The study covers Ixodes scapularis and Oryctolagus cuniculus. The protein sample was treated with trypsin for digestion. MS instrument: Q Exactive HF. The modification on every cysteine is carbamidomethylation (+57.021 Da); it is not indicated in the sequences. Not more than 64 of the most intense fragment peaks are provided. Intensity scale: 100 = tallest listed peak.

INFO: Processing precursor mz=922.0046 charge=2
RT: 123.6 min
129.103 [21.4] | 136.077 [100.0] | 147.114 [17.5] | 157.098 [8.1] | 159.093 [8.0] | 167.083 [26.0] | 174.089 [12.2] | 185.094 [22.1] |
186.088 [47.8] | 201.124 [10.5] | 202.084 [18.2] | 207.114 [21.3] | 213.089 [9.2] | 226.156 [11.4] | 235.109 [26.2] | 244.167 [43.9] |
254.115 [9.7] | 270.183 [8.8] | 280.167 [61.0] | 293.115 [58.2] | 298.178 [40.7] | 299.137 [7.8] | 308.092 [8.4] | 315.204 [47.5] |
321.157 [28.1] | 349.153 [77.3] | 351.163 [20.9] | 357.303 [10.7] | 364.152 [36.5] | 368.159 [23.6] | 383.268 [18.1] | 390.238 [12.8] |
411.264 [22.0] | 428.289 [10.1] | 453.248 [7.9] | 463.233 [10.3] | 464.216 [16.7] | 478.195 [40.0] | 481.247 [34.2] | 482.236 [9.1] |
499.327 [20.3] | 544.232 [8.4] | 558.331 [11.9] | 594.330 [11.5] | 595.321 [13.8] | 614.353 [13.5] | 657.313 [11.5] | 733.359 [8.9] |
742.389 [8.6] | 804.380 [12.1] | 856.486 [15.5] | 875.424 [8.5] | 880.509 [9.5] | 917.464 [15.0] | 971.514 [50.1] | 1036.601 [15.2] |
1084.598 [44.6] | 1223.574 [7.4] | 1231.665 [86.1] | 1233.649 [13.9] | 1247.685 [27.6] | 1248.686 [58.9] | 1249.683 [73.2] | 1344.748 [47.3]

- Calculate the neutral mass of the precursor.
  1841.995 Da, from (m/z − 1.00728) × 2.

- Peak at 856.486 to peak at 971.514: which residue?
  The separation is 115.028, consistent with aspartate (D) at residue mass 115.027.

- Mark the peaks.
  147.114 [y1] | 244.167 [y2] | 315.204 [y3] | 428.289 [y4] | 499.327 [y5] | 614.353 [y6] | 856.486 [y8] | 971.514 [y9] | 1084.598 [y10] | 1231.665 [y11] | 1344.748 [y12] | 202.084 [b2] | 299.137 [b3] | 129.103 [y1-H2O] | 226.156 [y2-H2O] | 298.178 [y3-NH3] | 411.264 [y4-NH3] | 368.159 [b4-H2O] | 481.247 [b5-H2O] | 594.330 [b6-H2O] | 742.389 [b7-NH3] | 174.089 [a2] | 558.331 [int. PSIIF]

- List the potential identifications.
  NSPSIIFIDELDAIAPK
Confidence in the match: almost certain, 99%